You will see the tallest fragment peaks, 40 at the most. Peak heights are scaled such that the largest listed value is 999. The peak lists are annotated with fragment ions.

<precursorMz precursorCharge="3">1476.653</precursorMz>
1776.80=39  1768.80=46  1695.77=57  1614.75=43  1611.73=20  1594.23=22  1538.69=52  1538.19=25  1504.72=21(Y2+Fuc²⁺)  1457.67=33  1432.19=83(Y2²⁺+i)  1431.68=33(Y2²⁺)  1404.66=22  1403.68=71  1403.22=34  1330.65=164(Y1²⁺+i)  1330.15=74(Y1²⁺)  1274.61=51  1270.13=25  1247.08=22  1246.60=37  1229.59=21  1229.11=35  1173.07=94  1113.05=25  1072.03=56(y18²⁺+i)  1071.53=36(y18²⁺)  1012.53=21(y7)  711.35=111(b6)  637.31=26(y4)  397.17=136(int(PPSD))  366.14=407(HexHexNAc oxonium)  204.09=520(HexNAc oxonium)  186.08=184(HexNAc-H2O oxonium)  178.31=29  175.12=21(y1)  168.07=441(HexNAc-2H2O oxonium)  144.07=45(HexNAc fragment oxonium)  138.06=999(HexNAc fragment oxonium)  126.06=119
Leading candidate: WKPPSDPNGNITHYLVFWER carrying about 1972 Da of N-glycan of unsettled composition
How sure: 0.90
Other contenders: nothing close
Precursor neutral mass: 4426.937 Da

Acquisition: Species of origin: Homo sapiens. Experimental condition: strain: HepG2; material: cells; genotype: ectopic expression of FLAG-tagged insulin receptor; extract: anti-FLAG immunoprecipitation of insulin receptor, on-bead trypsin digest. The protease used was trypsin. The spectra come from Orbitrap Fusion Lumos, and fragmentation was by HCD.